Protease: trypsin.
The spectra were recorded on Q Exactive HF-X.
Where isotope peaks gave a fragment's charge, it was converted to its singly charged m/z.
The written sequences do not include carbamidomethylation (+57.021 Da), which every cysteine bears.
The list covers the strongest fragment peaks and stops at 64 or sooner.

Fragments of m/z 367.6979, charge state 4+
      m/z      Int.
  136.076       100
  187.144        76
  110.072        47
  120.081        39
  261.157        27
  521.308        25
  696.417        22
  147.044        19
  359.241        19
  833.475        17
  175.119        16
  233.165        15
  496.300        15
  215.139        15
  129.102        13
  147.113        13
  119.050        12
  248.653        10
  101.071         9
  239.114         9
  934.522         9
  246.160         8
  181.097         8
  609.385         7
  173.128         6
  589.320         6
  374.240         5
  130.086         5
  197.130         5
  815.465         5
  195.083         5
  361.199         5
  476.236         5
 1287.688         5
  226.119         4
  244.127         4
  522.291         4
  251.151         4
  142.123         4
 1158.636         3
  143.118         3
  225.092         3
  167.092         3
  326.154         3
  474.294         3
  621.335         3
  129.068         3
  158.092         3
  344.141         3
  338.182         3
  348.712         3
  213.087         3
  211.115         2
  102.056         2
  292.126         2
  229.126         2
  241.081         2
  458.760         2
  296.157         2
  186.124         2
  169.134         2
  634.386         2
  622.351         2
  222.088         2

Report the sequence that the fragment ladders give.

With a charge of 4+, the precursor at m/z 367.6979 amounts to 1466.762 Da as a neutral molecule.

From a start of water plus a proton (19.018), the y ions read from the C-terminal end:
y1 175.119: +156.101 = R
y2 246.160: +71.041 = A
y3 359.241: +113.081 = L/I
y4 496.300: +137.059 = H
y5 609.385: +113.085 = L/I
y6 696.417: +87.032 = S
y7 833.475: +137.058 = H
y8 934.522: +101.047 = T
Last y ion to whole peptide (MH+): 533.25 = an unassigned stretch

Result: <gap 533.25>THSLHLAR, incomplete where a mass is shown. Any L could be I.

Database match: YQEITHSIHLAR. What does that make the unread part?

- YQEI: calculated 533.249, observed 533.25
The whole peptide comes to 1466.763 Da, against 1466.762 measured.

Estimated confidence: firm
Peak identities: 175.12 y1, 246.16 y2, 359.24 y3, 496.30 y4, 248.65 y4^2, 609.39 y5, 696.42 y6, 348.71 y6^2, 833.48 y7, 934.52 y8, 292.13 b2, 158.09 y1-NH3, 815.47 y7-H2O, 458.76 y8-H2O^2, 1158.64 y10-H2O, 1287.69 y11-NH3, 187.14 int. IT-CO, 197.13 int. IT-H2O, 215.14 int. IT, 239.11 int. TH, 251.15 int. IH, 338.18 int. HSI, 101.07 imm Q, 102.06 imm E, 110.07 imm H, 136.08 imm Y